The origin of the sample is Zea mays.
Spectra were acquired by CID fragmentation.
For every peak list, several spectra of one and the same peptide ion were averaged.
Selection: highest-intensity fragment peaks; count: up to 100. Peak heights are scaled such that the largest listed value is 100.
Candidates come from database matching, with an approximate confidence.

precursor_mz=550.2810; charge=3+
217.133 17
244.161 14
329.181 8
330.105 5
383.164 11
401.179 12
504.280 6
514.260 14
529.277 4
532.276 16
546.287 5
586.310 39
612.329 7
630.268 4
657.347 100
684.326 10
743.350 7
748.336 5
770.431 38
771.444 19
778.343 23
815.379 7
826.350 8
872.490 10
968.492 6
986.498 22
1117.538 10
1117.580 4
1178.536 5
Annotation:
- 217.133: a2
- 244.161: y2
- 329.181: y6^2+
- 401.179: b4-H2O
- 504.280: a5
- 514.260: b5-H2O
- 532.276: b5
- 586.310: y5
- 657.347: y6
- 770.431: y7
- 771.444: y7 iso1
- 778.343: b7
- 968.492: y9-H2O
- 986.498: y9
- 1117.538: y10
- 1178.536: b11
Match: IMSSIMDTIADNLPK - 99%
Theoretical neutral mass: 1647.8212 Da
Explained intensity: 80%